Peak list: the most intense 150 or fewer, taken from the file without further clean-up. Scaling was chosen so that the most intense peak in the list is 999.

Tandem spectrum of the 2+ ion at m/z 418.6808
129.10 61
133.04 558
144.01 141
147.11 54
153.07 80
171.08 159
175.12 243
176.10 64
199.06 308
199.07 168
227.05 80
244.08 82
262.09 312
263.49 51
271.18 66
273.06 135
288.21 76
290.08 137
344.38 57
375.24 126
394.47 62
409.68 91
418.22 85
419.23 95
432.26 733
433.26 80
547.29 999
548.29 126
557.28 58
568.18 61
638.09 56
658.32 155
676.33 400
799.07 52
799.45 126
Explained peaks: y1 +R 175.12, y2 +L 288.21, y3 +S 375.24, y4 +G 432.26, y5 +D 547.29, y6 +E 676.33, b2 +C(+57.02)E 290.08, y2-NH3 271.18, y6-H2O 658.32, a1 133.04, a2 262.09, parent-H2O^2+ 409.68, y4 13C 433.26, y5 13C 548.29
ID: C(+57.02)EDGSLR
How sure: very strong
Other candidates: -
Mods: carbamidomethylation on C1 | Elemental formula: C31H53N11O14S | Error: -2.8 ppm | Peptide ends: one end was not made by the enzyme | Residues whose order the peaks leave open: none

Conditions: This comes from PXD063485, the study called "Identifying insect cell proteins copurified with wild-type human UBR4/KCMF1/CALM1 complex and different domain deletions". Sample: Trichoplusia ni. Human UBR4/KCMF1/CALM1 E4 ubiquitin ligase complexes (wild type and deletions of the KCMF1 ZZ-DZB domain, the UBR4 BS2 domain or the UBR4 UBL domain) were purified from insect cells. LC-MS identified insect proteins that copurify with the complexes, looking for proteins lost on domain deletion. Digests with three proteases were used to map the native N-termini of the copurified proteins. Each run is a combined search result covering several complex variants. Sample details: strain: High Five cells; material: purified recombinant human UBR4/KCMF1/CALM1 complex with copurified insect proteins; extract: HisTrap affinity and size-exclusion purification. enzyme=trypsin. The peptide ions were fragmented by HCD; the mass spectrometer was Orbitrap Exploris 480.